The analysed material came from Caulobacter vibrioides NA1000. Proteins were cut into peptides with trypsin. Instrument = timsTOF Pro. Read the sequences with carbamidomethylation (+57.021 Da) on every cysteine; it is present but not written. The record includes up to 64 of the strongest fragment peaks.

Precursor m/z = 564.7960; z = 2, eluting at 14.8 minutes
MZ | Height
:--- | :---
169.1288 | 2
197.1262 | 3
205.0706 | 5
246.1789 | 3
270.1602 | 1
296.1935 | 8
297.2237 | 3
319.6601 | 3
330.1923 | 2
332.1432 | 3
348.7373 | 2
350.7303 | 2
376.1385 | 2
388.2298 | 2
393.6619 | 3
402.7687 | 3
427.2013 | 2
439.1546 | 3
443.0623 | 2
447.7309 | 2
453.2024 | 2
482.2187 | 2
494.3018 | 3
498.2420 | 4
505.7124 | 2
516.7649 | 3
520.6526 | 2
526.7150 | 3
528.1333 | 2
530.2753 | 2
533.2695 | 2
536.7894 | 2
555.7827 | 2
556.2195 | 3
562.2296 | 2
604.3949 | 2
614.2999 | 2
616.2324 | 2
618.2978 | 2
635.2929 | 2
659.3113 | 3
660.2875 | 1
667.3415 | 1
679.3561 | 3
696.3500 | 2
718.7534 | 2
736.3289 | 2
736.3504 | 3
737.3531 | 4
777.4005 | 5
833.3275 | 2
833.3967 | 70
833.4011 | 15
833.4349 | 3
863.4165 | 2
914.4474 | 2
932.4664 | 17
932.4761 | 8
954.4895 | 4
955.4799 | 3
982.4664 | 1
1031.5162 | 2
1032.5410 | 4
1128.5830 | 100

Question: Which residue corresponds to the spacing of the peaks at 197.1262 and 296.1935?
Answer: The gap is 99.0673, which matches valine (V), residue mass 99.0684.

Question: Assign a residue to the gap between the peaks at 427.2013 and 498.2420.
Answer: A difference of 71.0407 is observed; it matches alanine (A), residue mass 71.0371.

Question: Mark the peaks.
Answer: 197.1262 -> b2, 296.1935 -> b3, 427.2013 -> y3, 494.3018 -> b5, 498.2420 -> y4, 635.2929 -> y5, 736.3504 -> y6, 833.4011 -> y7, 914.4474 -> y8-H2O, 932.4664 -> y8, 954.4895 -> b9, 1128.5830 -> prec

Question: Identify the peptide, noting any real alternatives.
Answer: PVVPTHAHDR (prob. 99%)